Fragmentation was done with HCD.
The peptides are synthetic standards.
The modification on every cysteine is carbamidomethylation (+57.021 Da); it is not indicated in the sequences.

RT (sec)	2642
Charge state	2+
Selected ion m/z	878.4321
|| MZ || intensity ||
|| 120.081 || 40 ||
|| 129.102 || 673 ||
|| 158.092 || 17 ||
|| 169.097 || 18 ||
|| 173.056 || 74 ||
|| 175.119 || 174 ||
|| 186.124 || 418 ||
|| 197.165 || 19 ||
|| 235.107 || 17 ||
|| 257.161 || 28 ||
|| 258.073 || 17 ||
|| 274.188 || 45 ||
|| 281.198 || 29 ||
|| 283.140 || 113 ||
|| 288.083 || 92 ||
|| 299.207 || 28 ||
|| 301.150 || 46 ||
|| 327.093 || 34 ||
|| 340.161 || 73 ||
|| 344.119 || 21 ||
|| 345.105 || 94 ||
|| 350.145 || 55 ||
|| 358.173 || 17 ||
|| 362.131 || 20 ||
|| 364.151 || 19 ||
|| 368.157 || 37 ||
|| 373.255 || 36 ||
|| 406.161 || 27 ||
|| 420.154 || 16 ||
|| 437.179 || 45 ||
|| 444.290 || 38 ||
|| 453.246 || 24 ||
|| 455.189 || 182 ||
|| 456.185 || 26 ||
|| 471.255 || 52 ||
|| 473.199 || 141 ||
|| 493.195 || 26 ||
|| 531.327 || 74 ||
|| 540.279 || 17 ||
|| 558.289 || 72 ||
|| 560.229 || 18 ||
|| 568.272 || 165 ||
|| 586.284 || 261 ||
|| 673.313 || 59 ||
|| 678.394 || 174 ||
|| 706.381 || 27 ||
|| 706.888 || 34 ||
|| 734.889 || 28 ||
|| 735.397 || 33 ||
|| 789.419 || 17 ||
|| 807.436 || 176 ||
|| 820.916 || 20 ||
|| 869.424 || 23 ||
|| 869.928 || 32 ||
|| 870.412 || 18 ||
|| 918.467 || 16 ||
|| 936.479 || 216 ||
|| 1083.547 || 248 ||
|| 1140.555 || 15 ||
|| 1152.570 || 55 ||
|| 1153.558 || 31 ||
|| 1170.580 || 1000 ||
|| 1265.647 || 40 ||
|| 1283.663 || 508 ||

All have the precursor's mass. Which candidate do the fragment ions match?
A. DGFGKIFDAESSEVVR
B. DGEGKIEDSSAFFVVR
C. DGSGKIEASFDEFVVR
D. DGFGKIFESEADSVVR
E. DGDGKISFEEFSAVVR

Candidate E. Tally of matched b and y ions: 5 for A, 5 for B, 6 for C, 5 for D and 20 for E.

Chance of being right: 99%
Annotated peaks:
120.081 imm. F
158.092 y1-NH3
173.056 b2
175.119 y1
186.124 int. GK
235.107 int. SF
257.161 y2-NH3
274.188 y2
288.083 b3
299.207 int. GKI
301.150 int. DGK
327.093 b4-H2O
345.105 b4
358.173 int. GDGK
364.151 int. SFE
373.255 y3
406.161 int. FEE
444.290 y4
455.189 b5-H2O
473.199 b5
493.195 int. SFEE
531.327 y5
558.289 a6
568.272 b6-H2O
586.284 b6
673.313 b7
678.394 y6
706.381 y12(2+)
706.888 y12(2+) M+1
734.889 y13(2+)
735.397 y13(2+) M+1
789.419 y7-H2O
807.436 y7
820.916 y15(2+)
869.424 precursor-H2O(2+)
869.928 precursor-H2O(2+) M+1
918.467 y8-H2O
936.479 y8
1083.547 y9
1152.570 y10-H2O
1153.558 y10-NH3
1170.580 y10
1265.647 y11-H2O
1283.663 y11